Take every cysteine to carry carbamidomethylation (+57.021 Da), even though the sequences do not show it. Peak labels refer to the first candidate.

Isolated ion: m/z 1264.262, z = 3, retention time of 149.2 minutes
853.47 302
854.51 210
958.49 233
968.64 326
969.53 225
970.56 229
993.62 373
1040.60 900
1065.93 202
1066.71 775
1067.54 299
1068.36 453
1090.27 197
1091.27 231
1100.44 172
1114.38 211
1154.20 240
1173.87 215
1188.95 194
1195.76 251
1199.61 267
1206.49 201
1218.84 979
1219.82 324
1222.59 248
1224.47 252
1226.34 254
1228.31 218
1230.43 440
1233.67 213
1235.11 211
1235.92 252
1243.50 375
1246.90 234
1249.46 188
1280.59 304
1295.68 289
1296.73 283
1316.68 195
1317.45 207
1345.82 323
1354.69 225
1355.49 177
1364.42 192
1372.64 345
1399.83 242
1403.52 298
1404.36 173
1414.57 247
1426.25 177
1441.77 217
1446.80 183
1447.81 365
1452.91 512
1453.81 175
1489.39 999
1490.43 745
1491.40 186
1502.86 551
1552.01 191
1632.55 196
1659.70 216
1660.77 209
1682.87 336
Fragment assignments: y8 at 853.47; y8 M+1 at 854.51; y9 at 968.64; y9 M+1 at 969.53; y18^2+ at 1066.71; y10 at 1067.54; b11 at 1199.61; b26-H2O^2+ at 1489.39; y26^2+ at 1502.86; y28^2+ at 1632.55; b15 at 1659.70; y29^2+ at 1682.87
Top hit: TPEVTCVVVDVSQ(+0.98)EDPEVQ(+0.98)FNWYVDGVEVHNAK, probability 0.20; or TPEVTCVVVDVSQ(+0.98)EDPEVQFN(+0.98)WYVDGVEVHNAK, probability 0.15; or TPEVTCVVVDVSQEDPEVQ(+0.98)FN(+0.98)WYVDGVEVHNAK, probability 0.15; or TPEVTCVVVDVSQEDPEVQ(+0.98)FNWYVDGVEVHN(+0.98)AK, probability 0.10
Too few site-determining ions to place the modification firmly.
Measured neutral mass: 3789.764 Da

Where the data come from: Organism(s): Homo sapiens. Sample conditions: method: Orbitrap Fusion Lumos, trypsin digest, CID. Enzymatic digestion was performed using trypsin. Fragmentation: CID. Fragment tolerance: 0.5 m/z.